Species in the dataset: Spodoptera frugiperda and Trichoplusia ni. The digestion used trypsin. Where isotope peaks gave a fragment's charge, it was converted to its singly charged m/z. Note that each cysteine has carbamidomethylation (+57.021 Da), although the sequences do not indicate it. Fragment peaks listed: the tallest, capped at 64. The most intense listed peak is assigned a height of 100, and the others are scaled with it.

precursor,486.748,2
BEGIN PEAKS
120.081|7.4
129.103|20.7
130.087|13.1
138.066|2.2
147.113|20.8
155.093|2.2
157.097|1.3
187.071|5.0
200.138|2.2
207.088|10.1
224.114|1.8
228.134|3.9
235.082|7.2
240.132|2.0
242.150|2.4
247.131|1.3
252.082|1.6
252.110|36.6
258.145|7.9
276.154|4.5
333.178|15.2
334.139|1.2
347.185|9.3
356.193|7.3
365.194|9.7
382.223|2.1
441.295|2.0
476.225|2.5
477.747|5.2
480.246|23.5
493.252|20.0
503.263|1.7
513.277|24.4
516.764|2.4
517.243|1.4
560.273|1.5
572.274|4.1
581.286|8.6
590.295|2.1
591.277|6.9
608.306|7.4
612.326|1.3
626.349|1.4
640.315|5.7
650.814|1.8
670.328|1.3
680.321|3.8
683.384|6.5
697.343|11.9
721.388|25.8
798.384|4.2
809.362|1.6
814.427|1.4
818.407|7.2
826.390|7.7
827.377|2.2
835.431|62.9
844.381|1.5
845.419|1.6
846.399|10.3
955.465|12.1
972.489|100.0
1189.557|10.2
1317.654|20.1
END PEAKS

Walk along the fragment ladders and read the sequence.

Precursor record: m/z 486.748 | charge 2+ | neutral mass 971.481 Da.

Beginning at water plus a proton (19.018), read the y ions from the C-terminus:
y1 147.113: +128.095 = K
y2 276.154: +129.041 = E
y3 333.178: +57.024 = G
y4 480.246: +147.068 = F
y5 608.306: +128.060 = Q
y6 721.388: +113.082 = L/I
y7 835.431: +114.043 = N
Spacing between the final y ion and MH+: 137.06 = H

Start at 1.007 (a proton) and follow the b series from the N-terminus:
b2 252.110: +251.103 = possibly H + N (order not shown)
b3 365.194: +113.084 = L/I
b4 493.252: +128.058 = Q
b5 640.315: +147.063 = F
b6 697.343: +57.028 = G
b7 826.390: +129.047 = E
Whole peptide (MH+, less water) minus the last b ion: 128.09 = K

Match = HNLQFGEK, mass (calc.) = 971.482 Da. Caveat: nothing in these steps tells L from I.

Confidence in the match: 99%
Fragment assignments:
120.081  imm(F)
129.103  y1-H2O
130.087  y1-NH3
147.113  y1
187.071  internal GE
200.138  internal NL-CO
224.114  a2
228.134  internal NL
235.082  b2-NH3
242.150  internal LQ
247.131  b4++
252.110  b2
258.145  y2-H2O
276.154  y2
333.178  y3
334.139  internal FGE
347.185  b3-H2O
356.193  internal NLQ
365.194  b3
476.225  b4-NH3
477.747  precursor-H2O++
480.246  y4
493.252  b4
503.263  internal NLQF
590.295  y5-H2O
591.277  y5-NH3
608.306  y5
612.326  a5
640.315  b5
680.321  b6-NH3
697.343  b6
721.388  y6
809.362  b7-NH3
818.407  y7-NH3
826.390  b7
835.431  y7
972.489  precursor